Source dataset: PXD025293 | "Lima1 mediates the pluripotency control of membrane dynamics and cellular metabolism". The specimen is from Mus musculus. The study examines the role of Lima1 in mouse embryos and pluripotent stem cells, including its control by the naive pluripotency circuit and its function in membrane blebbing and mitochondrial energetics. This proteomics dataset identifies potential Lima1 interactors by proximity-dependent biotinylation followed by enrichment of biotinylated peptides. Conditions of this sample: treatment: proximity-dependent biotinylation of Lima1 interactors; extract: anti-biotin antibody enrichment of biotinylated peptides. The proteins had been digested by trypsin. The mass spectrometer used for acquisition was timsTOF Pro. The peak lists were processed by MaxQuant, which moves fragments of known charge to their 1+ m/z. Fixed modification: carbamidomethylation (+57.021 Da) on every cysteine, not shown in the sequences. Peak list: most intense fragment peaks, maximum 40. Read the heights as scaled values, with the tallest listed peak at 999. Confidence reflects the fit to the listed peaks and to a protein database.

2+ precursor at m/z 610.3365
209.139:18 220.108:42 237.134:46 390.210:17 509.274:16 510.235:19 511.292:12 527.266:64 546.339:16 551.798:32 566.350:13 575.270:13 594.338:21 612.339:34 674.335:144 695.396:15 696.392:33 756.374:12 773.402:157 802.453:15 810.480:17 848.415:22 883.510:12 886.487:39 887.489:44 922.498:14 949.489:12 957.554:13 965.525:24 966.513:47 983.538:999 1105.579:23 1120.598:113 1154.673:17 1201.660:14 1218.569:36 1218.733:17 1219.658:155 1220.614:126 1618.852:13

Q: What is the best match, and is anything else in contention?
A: VHPLVFHTNR [99%]

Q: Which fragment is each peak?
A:
y3 +TNR 390.210
y4 +H 527.266
y5 +F 674.335
y6 +V 773.402
y7 +L 886.487
y8 +P 983.538
y9 +H 1120.598
b2 +VH 237.134
b5 +PLV 546.339
y4-17 510.235
y6-17 756.374
y8-18 965.525
y8-17 966.513
y9-18(2+) 551.798
a2 209.139
precursor 1219.658
int(PLVFH) 594.338
y7+i 887.489

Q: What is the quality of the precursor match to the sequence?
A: Calc. m/z 610.3384, error -3.1 ppm.

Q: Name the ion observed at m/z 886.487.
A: It is y7 at m/z 886.487: the last 7 residues (LVFHTNR), charge 1+.

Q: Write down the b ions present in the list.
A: b2 and b5.